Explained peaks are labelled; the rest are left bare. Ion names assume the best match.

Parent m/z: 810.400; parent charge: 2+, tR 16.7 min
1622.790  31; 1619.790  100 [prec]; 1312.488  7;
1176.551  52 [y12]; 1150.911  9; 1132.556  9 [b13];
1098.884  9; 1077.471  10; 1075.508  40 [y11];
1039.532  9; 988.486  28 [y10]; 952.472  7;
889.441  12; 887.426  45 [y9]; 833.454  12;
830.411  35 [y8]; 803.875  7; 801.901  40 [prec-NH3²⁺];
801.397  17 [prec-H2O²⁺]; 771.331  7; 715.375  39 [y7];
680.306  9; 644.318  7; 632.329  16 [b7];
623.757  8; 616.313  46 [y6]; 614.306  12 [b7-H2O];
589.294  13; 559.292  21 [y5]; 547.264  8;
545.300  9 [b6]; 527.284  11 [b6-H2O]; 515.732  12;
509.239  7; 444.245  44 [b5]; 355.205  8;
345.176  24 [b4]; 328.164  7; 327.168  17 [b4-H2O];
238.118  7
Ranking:
- TATAVTSTGDVGAAQNR: 0.99
Modifications: none
Chemical formula: C64H110N22O27
Share of listed intensity explained: 75%
Bond coverage: 10 of 16
Observed mass: 1618.785 Da
Stretches of unproven order: T1-A4, A14-R17

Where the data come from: The analysed material came from Flavobacterium johnsoniae. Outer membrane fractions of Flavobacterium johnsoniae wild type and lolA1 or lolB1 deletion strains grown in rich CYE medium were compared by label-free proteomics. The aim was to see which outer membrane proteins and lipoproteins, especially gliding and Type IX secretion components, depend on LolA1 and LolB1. The proteins underwent trypsin digestion. Spectra were acquired on timsTOF Pro.